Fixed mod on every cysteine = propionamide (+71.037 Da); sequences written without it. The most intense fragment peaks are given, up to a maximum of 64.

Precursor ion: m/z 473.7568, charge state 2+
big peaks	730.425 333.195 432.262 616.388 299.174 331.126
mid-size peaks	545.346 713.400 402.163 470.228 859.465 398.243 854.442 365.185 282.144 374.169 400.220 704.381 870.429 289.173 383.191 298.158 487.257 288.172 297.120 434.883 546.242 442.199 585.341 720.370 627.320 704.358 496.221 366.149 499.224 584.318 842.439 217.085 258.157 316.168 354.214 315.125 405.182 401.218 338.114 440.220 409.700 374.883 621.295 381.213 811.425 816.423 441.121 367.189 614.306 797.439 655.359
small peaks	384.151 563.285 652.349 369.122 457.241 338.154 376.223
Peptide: SENAIVWK
Certainty: almost certain
Modifications: none
Molecular formula: C43H67N11O13
Error: +7.5 ppm
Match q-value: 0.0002
Protein: AP-2 complex subunit mu (AP2M1, Q96CW1)
Position in protein: 347-354
Peptide ends: one end was not made by the enzyme
Residues the ladder does not order: W7-K8
Peak labels: 333.195 (y(2)); 432.262 (y(3)); 545.346 (y(4)); 616.388 (y(5)); 730.425 (y(6)); 859.465 (y(7)); 217.085 (b(2)); 331.126 (b(3)); 402.163 (b(4)); 614.306 (b(6)); 316.168 (y(2)-NH3); 713.400 (y(6)-NH3); 842.439 (y(7)-NH3); 384.151 (b(4)-H2O); 374.169 (a(4)); 299.174 (int. NAI); 398.243 (int. NAIV)

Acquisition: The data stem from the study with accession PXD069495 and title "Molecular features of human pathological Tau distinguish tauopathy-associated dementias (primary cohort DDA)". Sample from Homo sapiens. Sample details: material: cerebral cortex; clinical group: Alzheimer disease; extract: sarkosyl-insoluble fraction. The proteins had been digested by trypsin. The peptides were measured on timsTOF Pro.